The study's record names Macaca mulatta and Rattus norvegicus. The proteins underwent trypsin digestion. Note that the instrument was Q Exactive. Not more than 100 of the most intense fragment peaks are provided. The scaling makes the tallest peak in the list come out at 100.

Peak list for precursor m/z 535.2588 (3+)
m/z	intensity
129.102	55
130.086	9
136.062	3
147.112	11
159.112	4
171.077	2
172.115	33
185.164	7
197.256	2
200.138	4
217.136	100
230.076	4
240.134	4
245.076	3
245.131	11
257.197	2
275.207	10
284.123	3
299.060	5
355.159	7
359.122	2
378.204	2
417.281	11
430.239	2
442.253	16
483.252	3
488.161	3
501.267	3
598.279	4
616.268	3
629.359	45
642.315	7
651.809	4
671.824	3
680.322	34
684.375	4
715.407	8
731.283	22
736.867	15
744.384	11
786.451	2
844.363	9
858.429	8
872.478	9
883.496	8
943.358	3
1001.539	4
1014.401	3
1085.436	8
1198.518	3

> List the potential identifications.
MLGGDEEKDPDAAKK
ID confidence: 99%

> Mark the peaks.
217.14 a2 | 129.10 y1-H2O | 629.36 y6 | 680.32 y13^2 | 736.87 y14^2 | 417.28 y4 | 245.13 b2 | 147.11 y1 | 744.38 y7 | 275.21 y2 | 872.48 y8 | 130.09 y1-NH3 | 355.16 PDAA internal | 230.08 GGD internal | 200.14 AK internal | 651.81 y12^2 | 501.27 y9^2 | 483.25 PDAAK internal | 245.08 DE internal | 284.12 PDA internal | 257.20 y2-H2O

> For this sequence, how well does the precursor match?
Compared with the calculated m/z (535.2593), the error amounts to -0.9 ppm.

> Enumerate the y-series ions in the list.
y1, y2, y4, y6, y7, y8, y9, y12, y13 and y14.

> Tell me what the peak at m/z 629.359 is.
The peak at m/z 629.359 belongs to y6, i.e. the last 6 residues (PDAAKK), charge 1+.